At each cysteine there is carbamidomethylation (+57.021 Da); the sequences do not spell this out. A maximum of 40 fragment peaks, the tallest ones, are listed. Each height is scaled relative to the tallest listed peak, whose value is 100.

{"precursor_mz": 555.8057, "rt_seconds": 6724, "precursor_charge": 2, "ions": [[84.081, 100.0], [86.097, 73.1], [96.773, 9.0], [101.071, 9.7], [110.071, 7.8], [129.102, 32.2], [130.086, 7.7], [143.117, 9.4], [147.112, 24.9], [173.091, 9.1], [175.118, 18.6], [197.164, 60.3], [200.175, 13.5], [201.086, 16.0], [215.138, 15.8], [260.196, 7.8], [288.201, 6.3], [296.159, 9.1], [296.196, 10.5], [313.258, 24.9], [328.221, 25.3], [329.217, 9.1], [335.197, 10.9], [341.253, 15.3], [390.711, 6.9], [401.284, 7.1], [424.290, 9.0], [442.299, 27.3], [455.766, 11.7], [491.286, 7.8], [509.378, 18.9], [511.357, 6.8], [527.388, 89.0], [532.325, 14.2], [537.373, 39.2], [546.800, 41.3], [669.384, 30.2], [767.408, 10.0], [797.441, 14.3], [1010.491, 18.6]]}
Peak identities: 175.118 y_1 +R | 288.201 y_2 +I | 401.284 y_3 +I | 532.325 y_4 +M | 669.384 y_5 +H | 335.197 y_5++ | 797.441 y_6 +Q | 455.766 y_7++ +L | 491.286 y_8++ +A | 201.086 b_2 +EA | 390.711 y_6-NH3++ | 296.159 b_3-H2O | 173.091 a_2 | 546.800 p-H2O++ | 86.097 immonium L/I | 101.071 immonium Q | 110.071 immonium H
Shortlist:
#1 EALQHMIIR (confidence 99%)
Chemical formula: C48H83N15O13S | Calculated mass: 1109.6015 Da | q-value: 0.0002 | Observed mass: 1109.597 Da

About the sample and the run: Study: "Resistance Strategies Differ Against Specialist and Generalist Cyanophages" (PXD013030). The sample: organism: Synechococcus; treatment: cyanophage infection. Proteins were digested with trypsin. These are HCD spectra acquired on Q Exactive.